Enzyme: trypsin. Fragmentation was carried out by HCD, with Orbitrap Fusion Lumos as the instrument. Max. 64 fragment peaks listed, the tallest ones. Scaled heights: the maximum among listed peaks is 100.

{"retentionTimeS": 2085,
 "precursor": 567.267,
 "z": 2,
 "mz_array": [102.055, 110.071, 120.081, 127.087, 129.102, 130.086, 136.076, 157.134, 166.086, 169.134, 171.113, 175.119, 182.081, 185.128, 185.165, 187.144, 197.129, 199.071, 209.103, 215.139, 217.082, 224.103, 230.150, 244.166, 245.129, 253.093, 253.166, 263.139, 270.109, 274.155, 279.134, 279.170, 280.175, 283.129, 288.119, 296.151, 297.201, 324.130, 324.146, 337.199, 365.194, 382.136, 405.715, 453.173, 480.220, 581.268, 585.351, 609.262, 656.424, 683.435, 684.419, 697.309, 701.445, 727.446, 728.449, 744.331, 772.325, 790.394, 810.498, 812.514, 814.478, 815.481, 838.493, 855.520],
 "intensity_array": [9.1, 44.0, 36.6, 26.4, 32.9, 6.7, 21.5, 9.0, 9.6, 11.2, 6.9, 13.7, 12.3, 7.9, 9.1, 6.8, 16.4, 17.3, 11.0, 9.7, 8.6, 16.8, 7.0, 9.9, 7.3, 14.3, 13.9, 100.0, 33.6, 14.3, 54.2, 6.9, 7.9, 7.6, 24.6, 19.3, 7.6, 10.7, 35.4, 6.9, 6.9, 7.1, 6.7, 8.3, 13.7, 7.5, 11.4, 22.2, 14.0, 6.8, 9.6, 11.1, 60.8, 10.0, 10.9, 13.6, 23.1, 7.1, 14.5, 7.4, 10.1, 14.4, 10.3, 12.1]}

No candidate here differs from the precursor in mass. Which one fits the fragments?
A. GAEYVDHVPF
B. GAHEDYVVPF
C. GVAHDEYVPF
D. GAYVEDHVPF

Choose C, GVAHDEYVPF. Ion types: b and y; matched: 3 for A, 3 for B, 6 for C and 3 for D.

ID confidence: secure
Peak assignments: y2 = 263.139, immonium H = 110.071, immonium F = 120.081, a2 = 129.102, b7 = 772.325, b6 = 609.262, immonium Y = 136.076, b5 = 480.220, a7 = 744.331, AHD internal = 324.130, y1 = 166.086, immonium E = 102.055, AHDE internal = 453.173, a6 = 581.268, y2-H2O = 245.129, HDE internal = 382.136, a4 = 337.199, b4 = 365.194